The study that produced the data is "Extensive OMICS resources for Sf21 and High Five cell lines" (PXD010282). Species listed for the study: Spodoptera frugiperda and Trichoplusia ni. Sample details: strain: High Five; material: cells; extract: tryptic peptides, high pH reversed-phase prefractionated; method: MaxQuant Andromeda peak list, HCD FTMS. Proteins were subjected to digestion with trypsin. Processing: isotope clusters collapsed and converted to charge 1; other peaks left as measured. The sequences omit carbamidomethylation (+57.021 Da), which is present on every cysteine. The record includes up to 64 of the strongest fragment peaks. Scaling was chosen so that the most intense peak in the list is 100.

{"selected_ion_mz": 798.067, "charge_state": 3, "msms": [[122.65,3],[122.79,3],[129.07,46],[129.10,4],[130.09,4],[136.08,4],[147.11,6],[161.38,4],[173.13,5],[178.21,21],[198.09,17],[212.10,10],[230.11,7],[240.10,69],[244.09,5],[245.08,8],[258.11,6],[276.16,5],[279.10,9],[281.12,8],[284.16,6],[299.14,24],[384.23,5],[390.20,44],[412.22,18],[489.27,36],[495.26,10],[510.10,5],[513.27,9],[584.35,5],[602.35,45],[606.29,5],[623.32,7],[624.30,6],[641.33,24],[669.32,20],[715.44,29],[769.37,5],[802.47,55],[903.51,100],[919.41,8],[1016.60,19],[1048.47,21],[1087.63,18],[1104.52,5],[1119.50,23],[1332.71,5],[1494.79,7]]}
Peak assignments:
903.51	y_8
240.10	b_2-H2O
802.47	y_7
602.35	y_5
390.20	y_3
489.27	y_4
715.44	y_6
641.33	a_6
299.14	internal PSN
669.32	b_6
1016.60	y_9
412.22	internal PSNL
1087.63	y_10
513.27	internal PSNLT
279.10	internal YD
281.12	internal PSN-H2O
245.08	internal DE
230.11	a_2
1494.79	y_13
258.11	b_2
147.11	y_1
276.16	y_2
584.35	y_5-H2O
136.08	imm. Y
130.09	y_1-NH3
129.10	y_1-H2O
Best candidate: (+42.01)-SQPSNLTQYDEALTSILVNEK (confidence 0.99)
Modified residues: acetylation on the N-terminus; Monoisotopic mass: 2391.1805 Da; Intensity explained: 72%; Cleavages seen: 13 of 20; Source protein: NudC domain-containing protein 3 (LOC113492086, A0A7E5VA71); Location: 2-22; Protein's organism: Trichoplusia ni; Order not fixed by the main ion series: S1-Q2, P3-L6, T7-Q8, Y9-E11